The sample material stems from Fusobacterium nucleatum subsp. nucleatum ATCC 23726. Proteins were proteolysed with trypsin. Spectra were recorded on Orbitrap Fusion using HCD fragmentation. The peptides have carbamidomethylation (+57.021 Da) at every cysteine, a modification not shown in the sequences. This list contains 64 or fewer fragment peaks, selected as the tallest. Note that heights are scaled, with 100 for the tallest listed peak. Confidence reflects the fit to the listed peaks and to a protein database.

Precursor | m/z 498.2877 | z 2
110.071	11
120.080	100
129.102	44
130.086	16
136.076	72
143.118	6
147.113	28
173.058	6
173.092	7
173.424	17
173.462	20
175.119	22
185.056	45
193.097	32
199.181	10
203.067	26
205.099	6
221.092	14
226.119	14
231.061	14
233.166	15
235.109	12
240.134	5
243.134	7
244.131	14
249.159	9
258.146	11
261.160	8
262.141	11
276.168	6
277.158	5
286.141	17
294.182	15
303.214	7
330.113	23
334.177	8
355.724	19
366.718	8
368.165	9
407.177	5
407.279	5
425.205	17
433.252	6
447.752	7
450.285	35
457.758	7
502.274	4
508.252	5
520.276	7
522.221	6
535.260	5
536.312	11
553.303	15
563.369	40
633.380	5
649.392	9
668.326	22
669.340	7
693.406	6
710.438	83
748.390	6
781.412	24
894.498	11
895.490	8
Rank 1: DGIFIFKR
Conf.: 99%
Modifications: none; Formula: C48H74N12O11; Calculated monoisotopic mass: 994.5600 Da; Precursor mass error: +0.8 ppm; From protein: Glucose-1-phosphate adenylyltransferase, GlgD subunit (glgD, D5RDM0)
Fragment ions: 120.08 immonium F, 173.06 b2, 175.12 y1, 258.15 a3, 286.14 b3, 303.21 y2, 355.72 y5++, 450.29 y3, 563.37 y4, 693.41 y5-NH3, 710.44 y5